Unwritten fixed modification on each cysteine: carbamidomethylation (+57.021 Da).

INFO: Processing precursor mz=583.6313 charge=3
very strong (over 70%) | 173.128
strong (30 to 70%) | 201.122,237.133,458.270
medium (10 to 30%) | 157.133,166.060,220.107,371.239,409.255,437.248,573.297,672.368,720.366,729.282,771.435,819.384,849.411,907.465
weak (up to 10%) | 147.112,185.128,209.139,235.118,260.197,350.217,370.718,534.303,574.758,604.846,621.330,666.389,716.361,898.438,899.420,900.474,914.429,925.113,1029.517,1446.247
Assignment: ALDKPFVEEFDSPVR [confident]
Modifications: none | Chemical formula: C80H121N19O25 | Calculated monoisotopic mass: 1747.8781 Da | Precursor mass error: -3.4 ppm | Backbone bonds with an ion: 8 of 14 | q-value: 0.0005 | Taxon: Mycolicibacterium smegmatis | Stretches of unproven order: A1-L2, D3-F6, P13-R15
Assignments: 157.133 a2; 185.128 b2; 371.239 y3; 458.270 y4; 573.297 y5; 672.368 b6; 716.361 y12-H2O++; 720.366 y6; 771.435 b7; 849.411 y7; 900.474 b8; 1029.517 b9

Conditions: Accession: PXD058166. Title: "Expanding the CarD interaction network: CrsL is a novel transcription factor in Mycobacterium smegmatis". Organism: Mycolicibacterium smegmatis. Sample conditions: material: cells; genotype: CarD-FLAG; treatment: anhydrotetracycline induction; dose: 1 ng/mL anhydrotetracycline; time: stationary phase (24 h); medium: Middlebrook 7H9 with 0.2% glycerol and 0.05% Tween 80; extract: anti-FLAG immunoprecipitation eluate. The proteins underwent trypsin digestion. Acquisition details: instrument Orbitrap Fusion Lumos, fragmentation HCD.